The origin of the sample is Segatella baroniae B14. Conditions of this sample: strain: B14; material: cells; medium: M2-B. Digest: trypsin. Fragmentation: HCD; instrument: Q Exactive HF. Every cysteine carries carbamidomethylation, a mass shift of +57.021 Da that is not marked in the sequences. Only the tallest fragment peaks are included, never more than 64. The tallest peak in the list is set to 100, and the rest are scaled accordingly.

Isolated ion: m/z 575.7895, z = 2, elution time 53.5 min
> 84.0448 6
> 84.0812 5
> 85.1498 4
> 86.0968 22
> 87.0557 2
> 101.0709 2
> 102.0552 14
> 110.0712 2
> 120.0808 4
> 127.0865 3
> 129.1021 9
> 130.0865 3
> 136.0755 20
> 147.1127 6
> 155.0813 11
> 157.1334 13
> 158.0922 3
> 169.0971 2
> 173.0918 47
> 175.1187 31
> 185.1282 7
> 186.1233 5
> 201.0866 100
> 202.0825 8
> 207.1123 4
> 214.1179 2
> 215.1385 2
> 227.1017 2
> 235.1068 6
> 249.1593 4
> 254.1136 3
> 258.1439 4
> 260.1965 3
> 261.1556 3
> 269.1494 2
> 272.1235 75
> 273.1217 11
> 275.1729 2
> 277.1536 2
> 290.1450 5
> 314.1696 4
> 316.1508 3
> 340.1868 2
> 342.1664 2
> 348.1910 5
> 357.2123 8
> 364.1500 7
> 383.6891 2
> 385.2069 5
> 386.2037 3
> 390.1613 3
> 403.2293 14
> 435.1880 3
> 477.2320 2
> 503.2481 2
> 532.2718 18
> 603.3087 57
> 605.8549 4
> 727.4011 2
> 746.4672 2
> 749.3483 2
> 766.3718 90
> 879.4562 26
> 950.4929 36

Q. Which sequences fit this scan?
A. AEALYAEIDR (0.99)

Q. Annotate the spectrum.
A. 84.0448 (Imm-E-H2O); 86.0968 (Imm-L/I); 102.0552 (Imm-E); 136.0755 (Imm-Y); 157.1334 (AL-CO internal); 158.0922 (y1-NH3+); 173.0918 (a2+); 175.1187 (y1+); 185.1282 (AL internal); 201.0866 (b2+); 207.1123 (YA-CO internal); 235.1068 (YA internal); 249.1593 (LY-CO internal); 254.1136 (b3-H2O+); 272.1235 (b3+); 273.1217 (y2-NH3+); 277.1536 (LY internal); 290.1450 (y2+); 314.1696 (EAL internal); 348.1910 (ALY internal); 357.2123 (a4+); 364.1500 (YAE internal); 383.6891 (y6++); 385.2069 (b4+); 386.2037 (y3-NH3+); 403.2293 (y3+); 477.2320 (EALY internal); 532.2718 (y4+); 603.3087 (y5+); 749.3483 (y6-NH3+); 766.3718 (y6+); 879.4562 (y7+); 950.4929 (y8+)

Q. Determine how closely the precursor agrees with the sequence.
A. From the calculated m/z, 575.7906, an error of -1.9 ppm follows.

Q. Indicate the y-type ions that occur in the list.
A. y1, y2, y3, y4, y5, y6, y7 and y8.

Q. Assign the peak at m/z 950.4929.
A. The annotation at m/z 950.4929 is y8+, which stands for the last 8 residues (ALYAEIDR), charge 1+.